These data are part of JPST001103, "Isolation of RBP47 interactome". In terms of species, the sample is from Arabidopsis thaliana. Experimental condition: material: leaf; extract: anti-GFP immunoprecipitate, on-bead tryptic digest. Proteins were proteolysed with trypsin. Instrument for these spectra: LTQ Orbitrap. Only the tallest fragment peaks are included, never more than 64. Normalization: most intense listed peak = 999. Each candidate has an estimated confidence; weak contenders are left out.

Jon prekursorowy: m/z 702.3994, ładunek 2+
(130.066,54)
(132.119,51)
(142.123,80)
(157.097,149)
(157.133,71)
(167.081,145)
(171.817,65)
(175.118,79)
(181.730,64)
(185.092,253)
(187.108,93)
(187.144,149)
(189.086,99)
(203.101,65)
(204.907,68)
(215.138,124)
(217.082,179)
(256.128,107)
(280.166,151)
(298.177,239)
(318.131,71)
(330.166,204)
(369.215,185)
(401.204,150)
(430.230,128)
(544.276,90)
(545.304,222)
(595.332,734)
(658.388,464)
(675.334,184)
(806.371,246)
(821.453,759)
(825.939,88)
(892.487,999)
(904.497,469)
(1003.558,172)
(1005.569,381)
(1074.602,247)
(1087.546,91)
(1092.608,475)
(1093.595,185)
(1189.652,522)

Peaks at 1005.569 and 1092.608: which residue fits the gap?
A residue mass of 87.032, that of serine (S), matches the observed gap of 87.039.

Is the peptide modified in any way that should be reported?
No, none.

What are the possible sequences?
ITPSLAYLEQIR
P(correct): 0.99

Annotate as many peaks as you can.
892.487  y(7)
821.453  y(6)
595.332  y(10)^2
1189.652  y(10)
1092.608  y(9)
658.388  y(5)
1005.569  y(8)
185.092  int PS
1074.602  y(9)-H2O
298.177  int PSL
545.304  y(4)
369.215  int PSLA
280.166  int PSL-H2O
157.097  int PS-CO
187.144  a(2)
167.081  int PS-H2O
215.138  b(2)
175.118  y(1)

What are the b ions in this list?
b2.